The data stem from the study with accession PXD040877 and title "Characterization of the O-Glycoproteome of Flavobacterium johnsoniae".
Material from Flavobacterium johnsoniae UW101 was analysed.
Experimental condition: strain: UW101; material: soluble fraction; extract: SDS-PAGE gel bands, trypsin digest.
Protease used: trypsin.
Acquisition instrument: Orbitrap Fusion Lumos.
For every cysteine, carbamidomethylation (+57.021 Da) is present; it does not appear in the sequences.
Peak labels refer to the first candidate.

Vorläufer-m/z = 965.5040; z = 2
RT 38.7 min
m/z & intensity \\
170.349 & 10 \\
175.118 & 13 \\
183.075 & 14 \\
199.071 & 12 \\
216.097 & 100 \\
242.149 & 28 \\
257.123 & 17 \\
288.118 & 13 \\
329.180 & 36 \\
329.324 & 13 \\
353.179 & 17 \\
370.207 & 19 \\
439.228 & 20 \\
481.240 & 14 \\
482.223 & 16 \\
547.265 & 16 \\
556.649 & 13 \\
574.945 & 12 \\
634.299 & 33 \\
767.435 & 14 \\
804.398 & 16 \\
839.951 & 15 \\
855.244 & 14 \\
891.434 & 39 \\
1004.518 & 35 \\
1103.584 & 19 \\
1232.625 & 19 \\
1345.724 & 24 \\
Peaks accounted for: b2-NH3 (199.071); b2 (216.097); internal QL (242.149); internal QQ (257.123); internal SAE (288.118); b3 (329.180); internal QLQ (370.207); b4-H2O (439.228); y5 (547.265); y6 (634.299); y8 (804.398); y9 (891.434); y10 (1004.518); y11 (1103.584); y12 (1232.625); y13 (1345.724)
Sequence: SQLQQLEVISGLSAEEAK
P(correct): 99%
Modified residues: none
Chemical formula: C82H140N22O31
Monoisotopic mass: 1929.0055 Da
Matched intensity: 73%
Cleavages seen: 10 of 17
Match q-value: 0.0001
Protein: Ribonuclease Y (rny, A5FNQ7)
Protein's organism: Flavobacterium johnsoniae